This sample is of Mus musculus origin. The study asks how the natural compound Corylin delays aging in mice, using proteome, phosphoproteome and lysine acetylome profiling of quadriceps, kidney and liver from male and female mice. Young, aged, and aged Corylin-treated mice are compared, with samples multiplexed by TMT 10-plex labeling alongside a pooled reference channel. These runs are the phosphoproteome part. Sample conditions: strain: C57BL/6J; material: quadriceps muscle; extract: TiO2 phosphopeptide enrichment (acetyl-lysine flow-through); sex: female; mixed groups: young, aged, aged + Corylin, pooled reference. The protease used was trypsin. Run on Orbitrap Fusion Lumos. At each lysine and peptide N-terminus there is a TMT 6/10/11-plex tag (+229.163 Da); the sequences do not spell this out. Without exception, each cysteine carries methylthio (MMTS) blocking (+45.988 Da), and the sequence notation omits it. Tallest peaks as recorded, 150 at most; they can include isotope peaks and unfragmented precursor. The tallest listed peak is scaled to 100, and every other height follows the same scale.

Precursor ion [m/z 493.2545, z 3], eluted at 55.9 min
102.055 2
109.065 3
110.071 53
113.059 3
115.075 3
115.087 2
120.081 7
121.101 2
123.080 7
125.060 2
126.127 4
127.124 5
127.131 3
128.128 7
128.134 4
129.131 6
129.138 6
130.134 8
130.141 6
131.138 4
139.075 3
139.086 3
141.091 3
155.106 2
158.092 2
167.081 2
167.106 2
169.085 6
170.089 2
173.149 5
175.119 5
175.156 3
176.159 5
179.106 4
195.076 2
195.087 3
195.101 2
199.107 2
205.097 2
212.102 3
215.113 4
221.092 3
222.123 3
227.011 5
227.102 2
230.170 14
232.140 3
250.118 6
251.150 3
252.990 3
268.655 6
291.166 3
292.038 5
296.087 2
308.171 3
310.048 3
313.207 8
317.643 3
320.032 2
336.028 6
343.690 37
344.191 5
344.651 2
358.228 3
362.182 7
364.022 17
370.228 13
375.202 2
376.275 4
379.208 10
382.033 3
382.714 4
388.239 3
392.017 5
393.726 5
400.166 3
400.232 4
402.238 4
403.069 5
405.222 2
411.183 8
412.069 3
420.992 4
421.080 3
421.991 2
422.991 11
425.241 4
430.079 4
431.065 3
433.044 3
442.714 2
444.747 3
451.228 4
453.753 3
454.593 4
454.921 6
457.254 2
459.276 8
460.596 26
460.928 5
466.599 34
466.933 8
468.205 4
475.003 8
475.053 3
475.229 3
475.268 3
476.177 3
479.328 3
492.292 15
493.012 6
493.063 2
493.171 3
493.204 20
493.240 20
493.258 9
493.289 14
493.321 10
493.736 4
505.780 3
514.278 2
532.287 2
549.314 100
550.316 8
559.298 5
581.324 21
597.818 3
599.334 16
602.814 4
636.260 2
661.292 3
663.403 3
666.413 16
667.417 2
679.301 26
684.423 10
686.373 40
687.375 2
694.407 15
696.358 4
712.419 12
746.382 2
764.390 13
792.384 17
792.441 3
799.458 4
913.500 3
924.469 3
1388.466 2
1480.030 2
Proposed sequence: T(+79.97)GPNLHGLFGR - 0.99
Mods: phosphorylation on T1; Monoisotopic mass: 1476.7442 Da; Mass error: -1.7 ppm; Matched intensity: 52%; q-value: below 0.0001; Neutral mass: 1476.742 Da
Ion assignments:
y1: 175.119
y2: 232.140
y3: 379.208
y5: 549.314
y6: 686.373
y6²⁺: 343.690
y7: 799.458
y7²⁺: 400.232
y8: 913.500
y8²⁺: 457.254
y9²⁺: 505.780
b1: 411.183
b2: 468.205
b4: 679.301
b5: 792.384
y1-NH3: 158.092
y2-NH3: 215.113
y3-NH3: 362.182
y4-NH3: 475.268
y5-NH3: 532.287
b2-H3PO4: 370.228
b4-H3PO4: 581.324
b4-H2O: 661.292
b5-H3PO4: 694.407
b7-H3PO4²⁺: 444.747
a5: 764.390
p-H3PO4³⁺: 460.596
p³⁺: 493.258
int HG: 195.087
int FG: 205.097
int PN: 212.102
int LH: 251.150
int LHG: 308.171
int GLFG: 375.202
imm. H: 110.071
imm. F: 120.081
intact tag: 230.170
tag reporter: 126.127
tag reporter: 127.124
tag reporter: 127.131
tag reporter: 128.128
tag reporter: 128.134
tag reporter: 129.131
tag reporter: 129.138
tag reporter: 130.134
tag reporter: 130.141
tag reporter: 131.138
y6²⁺ M+1: 344.191
p-H3PO4³⁺ M+1: 460.928
y5 M+1: 550.316
y6 M+1: 687.375